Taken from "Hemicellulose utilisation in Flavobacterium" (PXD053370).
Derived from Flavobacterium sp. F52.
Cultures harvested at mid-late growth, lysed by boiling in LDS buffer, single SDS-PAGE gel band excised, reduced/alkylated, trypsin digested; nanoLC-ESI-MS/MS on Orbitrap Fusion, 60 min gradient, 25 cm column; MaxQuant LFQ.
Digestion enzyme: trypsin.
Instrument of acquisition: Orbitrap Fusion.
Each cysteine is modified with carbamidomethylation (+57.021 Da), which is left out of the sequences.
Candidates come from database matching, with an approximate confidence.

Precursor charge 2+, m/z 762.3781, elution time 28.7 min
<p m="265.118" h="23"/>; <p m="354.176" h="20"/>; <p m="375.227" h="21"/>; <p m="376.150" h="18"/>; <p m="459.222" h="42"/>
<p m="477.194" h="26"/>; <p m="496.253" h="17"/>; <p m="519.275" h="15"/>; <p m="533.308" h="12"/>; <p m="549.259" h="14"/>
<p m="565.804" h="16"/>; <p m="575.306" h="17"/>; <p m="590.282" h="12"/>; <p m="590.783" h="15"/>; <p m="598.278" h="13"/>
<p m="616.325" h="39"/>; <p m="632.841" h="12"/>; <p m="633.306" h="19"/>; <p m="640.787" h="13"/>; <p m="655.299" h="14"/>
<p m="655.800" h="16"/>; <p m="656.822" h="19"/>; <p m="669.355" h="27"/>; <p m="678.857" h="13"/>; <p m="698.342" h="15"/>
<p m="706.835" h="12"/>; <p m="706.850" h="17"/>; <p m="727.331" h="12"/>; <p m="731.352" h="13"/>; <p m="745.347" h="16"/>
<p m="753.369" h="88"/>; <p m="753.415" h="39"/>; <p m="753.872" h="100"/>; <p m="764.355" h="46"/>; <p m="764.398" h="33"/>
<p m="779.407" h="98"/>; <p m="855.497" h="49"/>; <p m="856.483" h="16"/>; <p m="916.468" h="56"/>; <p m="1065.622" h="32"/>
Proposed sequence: EYTTIHPSVYWK (prob. 90%)
Chemical formula: C73H102N16O20 | Calculated monoisotopic mass: 1522.7456 Da | Mass error: -2.6 ppm | Matched intensity: 49% | Cleavages seen: 5 of 11 | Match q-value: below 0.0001 | Measured neutral mass: 1522.742 Da
Ion assignments:
<p m="265.118" h="23"/> a2; <p m="354.176" h="20"/> unknown; <p m="375.227" h="21"/> unknown; <p m="376.150" h="18"/> b3-18; <p m="459.222" h="42"/> unknown
<p m="477.194" h="26"/> b4-18; <p m="496.253" h="17"/> y3; <p m="519.275" h="15"/> unknown; <p m="533.308" h="12"/> unknown; <p m="549.259" h="14"/> unknown
<p m="565.804" h="16"/> y9^2+; <p m="575.306" h="17"/> unknown; <p m="590.282" h="12"/> b5-18; <p m="590.783" h="15"/> unknown; <p m="598.278" h="13"/> unknown
<p m="616.325" h="39"/> y10^2+; <p m="632.841" h="12"/> unknown; <p m="633.306" h="19"/> internal-PSVYW; <p m="640.787" h="13"/> unknown; <p m="655.299" h="14"/> unknown
<p m="655.800" h="16"/> unknown; <p m="656.822" h="19"/> unknown; <p m="669.355" h="27"/> unknown; <p m="678.857" h="13"/> unknown; <p m="698.342" h="15"/> unknown
<p m="706.835" h="12"/> unknown; <p m="706.850" h="17"/> unknown; <p m="727.331" h="12"/> b6-18; <p m="731.352" h="13"/> unknown; <p m="745.347" h="16"/> b6
<p m="753.369" h="88"/> parent-18^2+; <p m="753.415" h="39"/> unknown; <p m="753.872" h="100"/> parent-17^2+; <p m="764.355" h="46"/> unknown; <p m="764.398" h="33"/> unknown
<p m="779.407" h="98"/> y6; <p m="855.497" h="49"/> unknown; <p m="856.483" h="16"/> unknown; <p m="916.468" h="56"/> y7; <p m="1065.622" h="32"/> unknown